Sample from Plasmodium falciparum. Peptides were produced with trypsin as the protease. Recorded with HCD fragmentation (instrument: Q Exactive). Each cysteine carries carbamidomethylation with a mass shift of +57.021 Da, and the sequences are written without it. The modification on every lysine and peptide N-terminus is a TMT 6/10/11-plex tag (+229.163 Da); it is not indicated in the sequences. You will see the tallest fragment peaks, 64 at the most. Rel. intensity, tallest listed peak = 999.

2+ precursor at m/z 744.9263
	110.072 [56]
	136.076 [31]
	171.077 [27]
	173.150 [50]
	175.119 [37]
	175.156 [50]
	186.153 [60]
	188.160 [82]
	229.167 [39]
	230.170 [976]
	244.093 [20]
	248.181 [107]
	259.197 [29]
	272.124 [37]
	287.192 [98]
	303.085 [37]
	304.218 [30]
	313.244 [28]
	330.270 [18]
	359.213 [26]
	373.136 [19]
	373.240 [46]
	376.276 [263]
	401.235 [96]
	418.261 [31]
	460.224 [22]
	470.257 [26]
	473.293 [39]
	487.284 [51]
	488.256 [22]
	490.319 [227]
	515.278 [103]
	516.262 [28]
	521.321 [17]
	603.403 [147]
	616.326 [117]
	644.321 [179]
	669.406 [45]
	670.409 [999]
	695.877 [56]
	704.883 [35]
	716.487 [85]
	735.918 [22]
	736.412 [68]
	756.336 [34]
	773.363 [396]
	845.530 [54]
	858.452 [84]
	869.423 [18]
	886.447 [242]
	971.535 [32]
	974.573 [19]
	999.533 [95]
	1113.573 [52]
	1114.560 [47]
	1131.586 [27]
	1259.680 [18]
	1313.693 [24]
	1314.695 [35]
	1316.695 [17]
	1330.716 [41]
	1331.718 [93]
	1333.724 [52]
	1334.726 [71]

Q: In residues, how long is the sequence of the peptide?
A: Its length is 9 residues.

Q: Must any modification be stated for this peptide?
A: No, none to report.

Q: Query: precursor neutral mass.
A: 1487.838 Da, the result of (m/z minus 1.00728) times 2.

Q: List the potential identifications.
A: GNNEELINK
Probability: 0.99

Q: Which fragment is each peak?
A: tag ion (230.170); b5+ (773.363); y1+ (376.276); b6+ (886.447); y2+ (490.319); b4+ (644.321); y3+ (603.403); a4+ (616.326); b3+ (515.278); b1+ (287.192); b2+ (401.235); b7+ (999.533); y4+ (716.487); a6+ (858.452); parent-NH3++ (736.412); y5+ (845.530); b8+ (1113.573); a3+ (487.284); a2+ (373.240); y2-NH3+ (473.293); b5-NH3+ (756.336); a7+ (971.535); a1+ (259.197); parent-H2O++ (735.918); y6+ (974.573); int. NEE (373.136); b6-NH3+ (869.423)

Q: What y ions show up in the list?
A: y1, y2, y3, y4, y5 and y6.